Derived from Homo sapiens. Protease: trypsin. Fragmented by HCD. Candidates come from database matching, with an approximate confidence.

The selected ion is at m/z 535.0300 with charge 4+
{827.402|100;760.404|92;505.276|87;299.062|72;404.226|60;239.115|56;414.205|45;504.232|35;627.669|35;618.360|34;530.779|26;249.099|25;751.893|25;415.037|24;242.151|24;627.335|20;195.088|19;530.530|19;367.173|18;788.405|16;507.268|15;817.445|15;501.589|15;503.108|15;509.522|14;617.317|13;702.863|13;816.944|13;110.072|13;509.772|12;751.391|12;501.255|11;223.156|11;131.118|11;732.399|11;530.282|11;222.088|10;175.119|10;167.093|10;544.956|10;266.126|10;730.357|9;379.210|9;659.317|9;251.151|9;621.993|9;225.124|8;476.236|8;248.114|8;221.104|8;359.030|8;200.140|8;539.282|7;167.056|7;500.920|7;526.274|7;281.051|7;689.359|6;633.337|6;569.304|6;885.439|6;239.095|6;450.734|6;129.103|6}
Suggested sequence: THQHIPYRENKNLTGTAR at M+1 (confidence 80%)
Assigned peaks:
{827.402|100 = ?;760.404|92 = y13^2;505.276|87 = y5;299.062|72 = ?;404.226|60 = y4;239.115|56 = b2;414.205|45 = ?;504.232|35 = b4;627.669|35 = ?;618.360|34 = y6;530.779|26 = precursor-17^4 isotope;249.099|25 = ?;751.893|25 = y13-17^2;415.037|24 = ?;242.151|24 = ?;627.335|20 = ?;195.088|19 = ?;530.530|19 = precursor-17^4;367.173|18 = b3;788.405|16 = PYRENK internal;507.268|15 = y13^3;817.445|15 = y14^2 isotope;501.589|15 = ?;503.108|15 = ?;509.522|14 = y17^4;617.317|13 = b5;702.863|13 = b11^2;816.944|13 = y14^2;110.072|13 = immonium H;509.772|12 = y17^4 isotope;751.391|12 = y13-18^2;501.255|11 = ?;223.156|11 = HI-28 internal;131.118|11 = ?;732.399|11 = y7;530.282|11 = precursor-18^4;222.088|10 = ?;175.119|10 = y1;167.093|10 = ?;544.956|10 = ?;266.126|10 = HQ internal;730.357|9 = ?;379.210|9 = QHI internal;659.317|9 = ?;251.151|9 = HI internal;621.993|9 = ?;225.124|8 = ?;476.236|8 = a4;248.114|8 = ?;221.104|8 = b2-18;359.030|8 = ?;200.140|8 = ?;539.282|7 = ?;167.056|7 = ?;500.920|7 = ?;526.274|7 = ?;281.051|7 = ?;689.359|6 = ?;633.337|6 = y16^3;569.304|6 = ?;885.439|6 = ?;239.095|6 = ?;450.734|6 = ?;129.103|6 = ?}